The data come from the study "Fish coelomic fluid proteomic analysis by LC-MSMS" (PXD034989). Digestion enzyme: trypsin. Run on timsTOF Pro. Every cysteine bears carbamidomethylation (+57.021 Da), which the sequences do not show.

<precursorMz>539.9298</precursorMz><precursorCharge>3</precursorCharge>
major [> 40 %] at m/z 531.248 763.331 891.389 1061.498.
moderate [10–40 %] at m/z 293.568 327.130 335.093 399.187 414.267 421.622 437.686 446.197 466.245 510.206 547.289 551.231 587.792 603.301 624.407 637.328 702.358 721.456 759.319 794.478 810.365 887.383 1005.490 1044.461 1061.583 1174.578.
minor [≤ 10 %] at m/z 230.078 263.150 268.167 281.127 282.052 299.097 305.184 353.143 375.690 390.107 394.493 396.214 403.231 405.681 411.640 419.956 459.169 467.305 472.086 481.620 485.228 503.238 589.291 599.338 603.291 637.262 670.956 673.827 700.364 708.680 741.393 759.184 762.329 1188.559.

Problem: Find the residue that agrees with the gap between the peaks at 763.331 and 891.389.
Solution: Between the peaks lies a gap of 128.058, matching glutamine (Q), for which the residue mass is 128.059.

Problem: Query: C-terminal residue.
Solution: Residue: arginine (R).

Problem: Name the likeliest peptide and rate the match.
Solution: TDGAVIGIQCHYQR
Probability: 99%

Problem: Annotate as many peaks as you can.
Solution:
1061.498	y8
891.389	y6
763.331	y5
531.248	y8++
603.301	y4
466.245	y3
587.792	y9++
437.686	y6-NH3++
1174.578	y9
327.130	b4-H2O
637.328	y10++
446.197	y6++
1044.461	y8-NH3

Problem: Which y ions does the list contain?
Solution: y3, y4, y5, y6, y8, y9 and y10.

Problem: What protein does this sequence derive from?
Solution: Zona pellucida sperm-binding protein 3 (A0A8C1Z5I3, Cyprinus carpio), residues 222 to 235 (not unique: other genes encoding it, 1).

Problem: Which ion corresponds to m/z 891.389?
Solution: The ion y6 accounts for m/z 891.389: the last 6 residues (QCHYQR), charge 1+.